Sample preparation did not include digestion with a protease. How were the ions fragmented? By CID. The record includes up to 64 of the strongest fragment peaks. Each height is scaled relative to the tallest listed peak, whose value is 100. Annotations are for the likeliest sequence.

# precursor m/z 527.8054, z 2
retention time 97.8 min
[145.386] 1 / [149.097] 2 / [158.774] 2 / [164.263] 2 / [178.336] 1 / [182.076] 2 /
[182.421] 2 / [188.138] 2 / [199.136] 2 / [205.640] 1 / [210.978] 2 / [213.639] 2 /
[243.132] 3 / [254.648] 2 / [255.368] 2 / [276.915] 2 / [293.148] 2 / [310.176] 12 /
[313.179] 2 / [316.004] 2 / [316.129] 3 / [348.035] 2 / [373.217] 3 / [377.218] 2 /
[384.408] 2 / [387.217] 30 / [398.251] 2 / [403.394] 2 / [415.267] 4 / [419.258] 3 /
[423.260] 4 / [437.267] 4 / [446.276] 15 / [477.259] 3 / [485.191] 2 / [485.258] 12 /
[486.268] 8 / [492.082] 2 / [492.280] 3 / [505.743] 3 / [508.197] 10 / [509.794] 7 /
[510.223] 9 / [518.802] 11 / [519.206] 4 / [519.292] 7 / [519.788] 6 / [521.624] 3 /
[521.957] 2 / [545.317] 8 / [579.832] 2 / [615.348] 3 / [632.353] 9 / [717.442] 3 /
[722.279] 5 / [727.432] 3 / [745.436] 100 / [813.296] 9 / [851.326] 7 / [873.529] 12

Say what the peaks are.
310.176 → y2
423.260 → y3
398.251 → b4
545.317 → b5
632.353 → b6
745.436 → b7
373.217 → b7++
873.529 → b8
437.267 → b8++
293.148 → y2-NH3
492.280 → y4-H2O
727.432 → b7-H2O
717.442 → a7
518.802 → precursor-H2O++
519.292 → precursor-NH3++

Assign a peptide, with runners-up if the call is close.
GRIAFSLKY
Estimated confidence: very strong, 99%

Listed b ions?
b4, b5, b6, b7 and b8.